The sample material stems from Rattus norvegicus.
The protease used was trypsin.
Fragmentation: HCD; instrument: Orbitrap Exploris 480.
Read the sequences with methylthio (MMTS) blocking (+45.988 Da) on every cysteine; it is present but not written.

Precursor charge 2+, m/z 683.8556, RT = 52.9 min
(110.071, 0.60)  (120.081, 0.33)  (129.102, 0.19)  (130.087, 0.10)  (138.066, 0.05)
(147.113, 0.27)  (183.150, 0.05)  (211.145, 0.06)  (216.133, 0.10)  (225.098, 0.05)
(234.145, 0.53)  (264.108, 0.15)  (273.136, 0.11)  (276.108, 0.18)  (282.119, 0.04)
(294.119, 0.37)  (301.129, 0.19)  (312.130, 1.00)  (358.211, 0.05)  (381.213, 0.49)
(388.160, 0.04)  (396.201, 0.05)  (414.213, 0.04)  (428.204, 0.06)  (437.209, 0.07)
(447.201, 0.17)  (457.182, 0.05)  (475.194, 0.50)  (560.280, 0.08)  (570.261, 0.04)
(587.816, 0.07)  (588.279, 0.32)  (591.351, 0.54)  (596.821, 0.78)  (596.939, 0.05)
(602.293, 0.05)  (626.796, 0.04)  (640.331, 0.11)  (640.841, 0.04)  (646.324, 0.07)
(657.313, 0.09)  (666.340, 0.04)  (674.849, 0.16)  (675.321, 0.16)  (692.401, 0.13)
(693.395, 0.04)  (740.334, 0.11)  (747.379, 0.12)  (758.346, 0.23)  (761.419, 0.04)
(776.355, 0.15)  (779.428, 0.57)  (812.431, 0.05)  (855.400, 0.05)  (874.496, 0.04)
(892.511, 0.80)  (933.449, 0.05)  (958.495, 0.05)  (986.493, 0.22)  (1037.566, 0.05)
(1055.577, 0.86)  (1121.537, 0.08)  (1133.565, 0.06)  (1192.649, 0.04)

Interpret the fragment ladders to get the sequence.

Precursor at m/z 683.8556 and 2+, hence neutral mass 1365.697 Da.

y fragments, read from the C-terminus, starting with one water and one proton (19.018):
y1 147.113: +128.095 = K
y2 234.145: +87.032 = S
y3 381.213: +147.068 = F
y5 591.351: +210.138 = tentatively L/I + P, order unknown
y6 692.401: +101.050 = T
y7 779.428: +87.027 = S
y8 892.511: +113.083 = L/I
y9 1055.577: +163.066 = Y
y10 1192.649: +137.072 = H
Between the last y ion and the whole peptide (MH+): 174.05 = a gap consistent with S + S

Reading the b ions from the N-terminus, with a proton (1.007) as the start:
b? 312.130: +311.123 = residues left unassigned
b? 475.194: +163.064 = Y
b? 588.279: +113.085 = L/I
b? 776.355: +188.076 = tentatively G + M, or S + T, order unknown
b? 986.493: +210.138 = tentatively L/I + P, order unknown
b? 1133.565: +147.072 = F
Mass difference, last b ion to MH+ minus H2O: 215.13 = tentatively K + S, order unknown

Reading, N- to C-terminus: <gap 174.05>HYLST<gap 210.138>FSK (unresolved stretches are given as masses). Leu and Ile weigh the same, so both are written L.

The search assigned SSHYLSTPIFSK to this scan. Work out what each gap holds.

- SS: calculated 174.064, observed 174.05
- PI: calculated 210.137, observed 210.138
Its calculated mass is 1365.693 Da, and the precursor gives 1365.697.

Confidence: 0.99
Explained peaks: 147.113 -> y1, 234.145 -> y2, 381.213 -> y3, 591.351 -> y5, 692.401 -> y6, 779.428 -> y7, 892.511 -> y8, 1055.577 -> y9, 1192.649 -> y10, 596.821 -> y10++, 640.331 -> y11++, 312.130 -> b3, 475.194 -> b4, 588.279 -> b5, 776.355 -> b7, 437.209 -> b8++, 986.493 -> b9, 1133.565 -> b10, 129.102 -> y1-H2O, 130.087 -> y1-NH3, 216.133 -> y2-H2O, 761.419 -> y7-H2O, 874.496 -> y8-H2O, 1037.566 -> y9-H2O, 587.816 -> y10-H2O++, 294.119 -> b3-H2O, 457.182 -> b4-H2O, 570.261 -> b5-H2O, 758.346 -> b7-H2O, 855.400 -> b8-H2O, 428.204 -> b8-H2O++, 447.201 -> a4, 560.280 -> a5, 958.495 -> a9, 674.849 -> precursor-H2O++, 183.150 -> internal PI-CO, 211.145 -> internal PI, 225.098 -> internal SH, 273.136 -> internal HY-CO, 301.129 -> internal HY, 358.211 -> internal PIF, 388.160 -> internal SHY, 414.213 -> internal HYL, 110.071 -> immonium H, 120.081 -> immonium F
Probable co-eluting peptide: VFTSWTGGGAAASR/2 at m/z 684.34, with 646.324 -> y8, 747.379 -> y9, 933.449 -> y10, 1121.537 -> y12